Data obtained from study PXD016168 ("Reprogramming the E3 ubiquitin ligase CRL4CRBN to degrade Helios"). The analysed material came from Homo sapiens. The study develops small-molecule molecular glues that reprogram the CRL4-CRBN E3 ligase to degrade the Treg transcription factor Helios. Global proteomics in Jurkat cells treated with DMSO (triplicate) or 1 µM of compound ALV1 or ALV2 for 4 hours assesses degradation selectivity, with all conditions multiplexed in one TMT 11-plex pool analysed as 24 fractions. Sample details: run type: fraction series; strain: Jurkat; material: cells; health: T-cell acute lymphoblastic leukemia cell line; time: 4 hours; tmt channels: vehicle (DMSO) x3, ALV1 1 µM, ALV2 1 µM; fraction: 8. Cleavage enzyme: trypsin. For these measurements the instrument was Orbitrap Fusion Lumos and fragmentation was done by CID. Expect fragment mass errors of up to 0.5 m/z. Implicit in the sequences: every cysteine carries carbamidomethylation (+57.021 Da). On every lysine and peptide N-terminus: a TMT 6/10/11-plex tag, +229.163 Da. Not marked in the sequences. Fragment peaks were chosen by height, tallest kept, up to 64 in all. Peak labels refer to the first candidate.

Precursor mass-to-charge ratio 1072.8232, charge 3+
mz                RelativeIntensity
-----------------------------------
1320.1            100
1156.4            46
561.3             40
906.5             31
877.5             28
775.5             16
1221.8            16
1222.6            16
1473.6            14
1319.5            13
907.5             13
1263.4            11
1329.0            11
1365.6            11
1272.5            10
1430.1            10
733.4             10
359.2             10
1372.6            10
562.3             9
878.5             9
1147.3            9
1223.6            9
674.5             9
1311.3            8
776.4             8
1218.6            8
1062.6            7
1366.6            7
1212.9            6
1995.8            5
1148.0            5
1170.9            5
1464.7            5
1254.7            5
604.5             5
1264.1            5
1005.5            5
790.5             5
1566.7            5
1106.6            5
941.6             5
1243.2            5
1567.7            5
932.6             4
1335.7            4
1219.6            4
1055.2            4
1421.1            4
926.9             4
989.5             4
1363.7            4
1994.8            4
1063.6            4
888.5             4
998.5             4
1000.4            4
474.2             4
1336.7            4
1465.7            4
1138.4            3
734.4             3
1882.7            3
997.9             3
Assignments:
y3: 359.2
y4: 474.2
y5: 561.3
y5 iso1: 562.3
b4: 604.5
y6: 674.5
b5: 733.4
b5 iso1: 734.4
y7: 775.5
y7 iso1: 776.4
b6: 790.5
b7: 877.5
b7 iso1: 878.5
y8-H2O: 888.5
y8: 906.5
y8 iso1: 907.5
b16-H2O++: 932.6
b16++: 941.6
b17++: 997.9
y9: 1005.5
y10: 1062.6
y10 iso1: 1063.6
b19++: 1106.6
b20-H2O++: 1147.3
b20++: 1156.4
b10: 1218.6
b10 iso1: 1219.6
b21++: 1221.8
y11: 1222.6
y11 iso1: 1223.6
b22-H2O++: 1263.4
b22++: 1272.5
b23-H2O++: 1319.5
b23++: 1329.0
y12: 1335.7
y12 iso1: 1336.7
b11: 1365.6
b11 iso1: 1366.6
b24++: 1372.6
b25++: 1430.1
y13: 1464.7
y13 iso1: 1465.7
b13: 1566.7
b13 iso1: 1567.7
b17: 1994.8
b17 iso1: 1995.8
Top candidate: SSSLEGSPDEFSNGEELCGVMTISDSPR - 0.99
Modified residues: only the fixed ones
Theoretical neutral mass: 3215.4437 Da
Precursor mass error: +1.3 ppm
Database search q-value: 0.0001
Measured neutral mass: 3215.448 Da